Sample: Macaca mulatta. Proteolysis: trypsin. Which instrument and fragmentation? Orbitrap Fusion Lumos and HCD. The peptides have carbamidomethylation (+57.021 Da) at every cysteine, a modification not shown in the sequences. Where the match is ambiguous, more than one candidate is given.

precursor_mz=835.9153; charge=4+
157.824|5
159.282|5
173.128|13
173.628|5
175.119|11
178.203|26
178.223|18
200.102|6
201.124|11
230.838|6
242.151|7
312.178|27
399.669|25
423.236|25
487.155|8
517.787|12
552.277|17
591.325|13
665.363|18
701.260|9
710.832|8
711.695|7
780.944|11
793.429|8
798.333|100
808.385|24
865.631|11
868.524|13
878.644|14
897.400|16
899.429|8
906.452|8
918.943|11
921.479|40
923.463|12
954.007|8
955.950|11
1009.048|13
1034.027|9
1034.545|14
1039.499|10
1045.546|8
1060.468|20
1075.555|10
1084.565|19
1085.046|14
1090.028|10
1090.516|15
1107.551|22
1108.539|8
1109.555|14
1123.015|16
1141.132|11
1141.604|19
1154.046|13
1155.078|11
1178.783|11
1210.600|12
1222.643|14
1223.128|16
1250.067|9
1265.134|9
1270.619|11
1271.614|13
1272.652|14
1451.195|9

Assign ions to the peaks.
| m/z | ion |
|---|---|
| 175.119 | y1 |
| 312.178 | y2 |
| 798.333 | y6 |
| 399.669 | y6^2 |
| 897.400 | y7 |
| 1060.468 | y8 |
| 1039.499 | y17^2 |
| 1090.028 | y18^2 |
| 1154.046 | y19^2 |
| 1210.600 | y20^2 |
| 552.277 | b5 |
| 665.363 | b6 |
| 793.429 | b7 |
| 921.479 | b8 |
| 1034.545 | b9 |
| 517.787 | b9^2 |
| 1034.027 | b18^2 |
| 1084.565 | b19^2 |
| 1222.643 | b21^2 |
| 1075.555 | b19-18^2 |
| 200.102 | int. AQ |
| 242.151 | int. LQ |

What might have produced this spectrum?
HLDSVLQQLQTEVYRGAQTLYVPNCDHR
Estimated probability: 0.99
Close rivals: nothing close

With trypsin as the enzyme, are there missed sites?
Yes, 1: after R15.